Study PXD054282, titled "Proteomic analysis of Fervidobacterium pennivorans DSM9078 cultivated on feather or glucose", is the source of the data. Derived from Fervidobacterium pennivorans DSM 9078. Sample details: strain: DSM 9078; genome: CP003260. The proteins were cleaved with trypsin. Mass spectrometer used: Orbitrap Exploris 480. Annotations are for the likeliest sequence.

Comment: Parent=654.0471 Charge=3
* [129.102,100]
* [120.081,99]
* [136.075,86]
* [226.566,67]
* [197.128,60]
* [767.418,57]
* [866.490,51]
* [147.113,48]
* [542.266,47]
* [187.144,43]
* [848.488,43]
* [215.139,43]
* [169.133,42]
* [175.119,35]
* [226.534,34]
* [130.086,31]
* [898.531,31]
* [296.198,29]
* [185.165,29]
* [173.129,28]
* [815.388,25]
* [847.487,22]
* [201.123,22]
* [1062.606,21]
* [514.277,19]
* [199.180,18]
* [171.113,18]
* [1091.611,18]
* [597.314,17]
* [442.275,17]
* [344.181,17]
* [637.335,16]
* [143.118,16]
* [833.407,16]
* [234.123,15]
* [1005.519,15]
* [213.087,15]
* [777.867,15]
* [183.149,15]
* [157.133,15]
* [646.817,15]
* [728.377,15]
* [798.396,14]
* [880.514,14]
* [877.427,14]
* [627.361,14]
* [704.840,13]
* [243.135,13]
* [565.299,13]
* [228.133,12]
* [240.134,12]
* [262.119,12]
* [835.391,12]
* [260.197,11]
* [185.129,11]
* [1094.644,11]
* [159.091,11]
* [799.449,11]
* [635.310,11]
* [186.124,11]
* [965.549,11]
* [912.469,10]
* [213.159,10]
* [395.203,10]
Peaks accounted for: 120.081 Imm-F; 175.119 y1; 185.165 a2; 213.159 b2; 228.133 int. LGG; 262.119 int. GGF; 296.198 int. VPV; 597.314 y5; 767.418 y7; 799.449 b7; 866.490 y8; 880.514 b8-H2O; 898.531 b8; 965.549 y9; 1062.606 y10; 1094.644 b10
Potential peptides:
- VLKEELSVPVVLGGFFAR (about even, 45%)
- VLKEELSVPVVIGGFFAR (about even, 45%)
Leucine and isoleucine cannot be told apart here.